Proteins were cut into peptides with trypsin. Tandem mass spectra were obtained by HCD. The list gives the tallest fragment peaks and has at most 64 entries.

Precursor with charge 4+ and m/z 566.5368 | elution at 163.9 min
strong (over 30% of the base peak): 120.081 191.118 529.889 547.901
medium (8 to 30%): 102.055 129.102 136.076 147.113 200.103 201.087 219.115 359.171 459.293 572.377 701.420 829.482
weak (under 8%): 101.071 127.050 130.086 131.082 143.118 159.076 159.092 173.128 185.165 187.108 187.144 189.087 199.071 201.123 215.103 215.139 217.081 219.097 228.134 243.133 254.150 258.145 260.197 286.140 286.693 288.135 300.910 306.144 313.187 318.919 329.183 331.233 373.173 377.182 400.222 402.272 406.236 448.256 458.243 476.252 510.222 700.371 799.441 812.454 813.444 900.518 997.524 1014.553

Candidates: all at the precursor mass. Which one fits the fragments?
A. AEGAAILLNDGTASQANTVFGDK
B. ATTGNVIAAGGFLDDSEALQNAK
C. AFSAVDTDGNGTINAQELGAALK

C (AFSAVDTDGNGTINAQELGAALK).

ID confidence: near certain, 99%
Fragment ions: y1 = 147.113, y2 = 260.197, y3 = 331.233, y4 = 402.272, y5 = 459.293, y6 = 572.377, y6^2+ = 286.693, y7 = 701.420, y8 = 829.482, y9 = 900.518, y10 = 1014.553, y14^2+ = 700.371, b2 = 219.115, b3 = 306.144, b4 = 377.182, b5 = 476.252, y1-18 = 129.102, y1-17 = 130.086, y8-17 = 812.454, y8-18^2+ = 406.236, y10-17 = 997.524, b3-18 = 288.135, b4-18 = 359.171, b5-18 = 458.243, a2 = 191.118, a5 = 448.256, int(SA-28) = 131.082, int(SA) = 159.076, int(VD-28) = 187.108, int(TI-28) = 187.144, int(DT-28) = 189.087, int(DT-18) = 199.071, int(AQ) = 200.103, int(VD) = 215.103, int(TI) = 215.139, int(DT) = 217.081, int(IN) = 228.134, int(EL) = 243.133, int(SAV) = 258.145, int(AVD) = 286.140, int(LGAA) = 313.187, int(TIN) = 329.183, int(SAVD) = 373.173, int(TINA) = 400.222, Imm-Q = 101.071, Imm-E = 102.055, Imm-F = 120.081